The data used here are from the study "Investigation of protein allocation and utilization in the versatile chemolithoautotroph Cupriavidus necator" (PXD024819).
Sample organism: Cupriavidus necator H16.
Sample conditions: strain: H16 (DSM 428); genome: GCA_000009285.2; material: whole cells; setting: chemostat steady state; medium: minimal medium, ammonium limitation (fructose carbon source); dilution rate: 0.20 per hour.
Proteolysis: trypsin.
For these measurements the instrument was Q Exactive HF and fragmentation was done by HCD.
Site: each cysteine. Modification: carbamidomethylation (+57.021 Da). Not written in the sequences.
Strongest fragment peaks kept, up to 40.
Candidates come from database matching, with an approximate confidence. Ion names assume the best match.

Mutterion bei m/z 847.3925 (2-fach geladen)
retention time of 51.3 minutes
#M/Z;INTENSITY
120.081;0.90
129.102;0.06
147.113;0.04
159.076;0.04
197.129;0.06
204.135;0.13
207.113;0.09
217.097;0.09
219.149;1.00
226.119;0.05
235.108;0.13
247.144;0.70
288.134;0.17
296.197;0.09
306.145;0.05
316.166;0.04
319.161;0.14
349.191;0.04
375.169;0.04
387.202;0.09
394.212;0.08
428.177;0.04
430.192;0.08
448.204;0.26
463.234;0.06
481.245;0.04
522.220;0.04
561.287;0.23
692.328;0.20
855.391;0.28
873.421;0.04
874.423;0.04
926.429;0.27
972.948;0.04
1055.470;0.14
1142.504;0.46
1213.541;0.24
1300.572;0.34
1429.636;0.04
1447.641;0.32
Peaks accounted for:
147.11	y1 +K
204.14	y2 +G
319.16	y3 +D
448.20	y4 +E
561.29	y5 +I
692.33	y6 +M
855.39	y7 +Y
926.43	y8 +A
1055.47	y9 +E
1142.50	y10 +S
1213.54	y11 +A
1300.57	y12 +S
1447.64	y13 +F
247.14	b2 +FV
394.21	b3 +F
481.25	b4 +S
129.10	y1-18
430.19	y4-18
1429.64	y13-18
463.23	b4-18
219.15	a2
159.08	internal-SA
207.11	internal-FS-28
217.10	internal-FS-18
235.11	internal-FS
288.13	internal-FSA-18
306.15	internal-FSA
120.08	imm. F
Proposed peptides: {"FVFSASEAYMIEDGK": 0.99}
Mods: none
Molecular formula: C77H112N16O25S
Precursor mass error: -0.0 ppm
Explained intensity: 91%
Bond coverage: 13 of 14
From protein: Metalloprotease TldD (tldD, Q0KCK6)
Residues: 408-422
Order not fixed by the main ion series: F1-V2